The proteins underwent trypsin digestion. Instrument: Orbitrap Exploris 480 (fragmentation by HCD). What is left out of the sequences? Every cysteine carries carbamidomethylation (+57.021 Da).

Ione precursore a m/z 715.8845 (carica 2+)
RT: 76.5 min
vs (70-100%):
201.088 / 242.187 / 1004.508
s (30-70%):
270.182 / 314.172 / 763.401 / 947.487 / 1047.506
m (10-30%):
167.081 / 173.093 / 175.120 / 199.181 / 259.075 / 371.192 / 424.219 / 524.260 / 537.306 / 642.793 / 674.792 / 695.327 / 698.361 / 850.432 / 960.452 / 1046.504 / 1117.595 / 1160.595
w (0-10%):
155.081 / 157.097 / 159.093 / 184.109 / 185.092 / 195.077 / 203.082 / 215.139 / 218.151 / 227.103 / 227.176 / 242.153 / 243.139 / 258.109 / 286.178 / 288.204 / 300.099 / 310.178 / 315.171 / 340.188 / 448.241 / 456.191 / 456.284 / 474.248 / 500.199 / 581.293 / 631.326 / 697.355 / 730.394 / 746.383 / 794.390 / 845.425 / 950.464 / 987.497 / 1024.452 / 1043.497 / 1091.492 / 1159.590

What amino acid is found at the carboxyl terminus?
Lysine, symbol K.

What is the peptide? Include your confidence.
AEILGPSPELNYK
P(correct): 99%

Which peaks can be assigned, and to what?
y2 = 310.178 | y3 = 424.219 | y4 = 537.306 | y6 = 763.401 | y7 = 850.432 | y8 = 947.487 | y8(2+) = 474.248 | y9 = 1004.508 | y10 = 1117.595 | b2 = 201.088 | b3 = 314.172 | a2 = 173.093 | a3 = 286.178 | internal GP = 155.081 | internal PS-CO = 157.097 | internal PS-H2O = 167.081 | internal PS = 185.092 | internal IL-CO = 199.181 | internal PE = 227.103 | internal IL = 227.176 | internal PEL = 340.188

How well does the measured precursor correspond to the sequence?
The mass error is +6.4 ppm, as the calculated m/z is 715.8799.

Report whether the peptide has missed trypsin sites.
Zero.

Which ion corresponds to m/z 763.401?
The signal at m/z 763.401 is annotated y6: the last 6 residues (PELNYK), charge 1+.

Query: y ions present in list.
y2, y3, y4, y6, y7, y8, y9 and y10.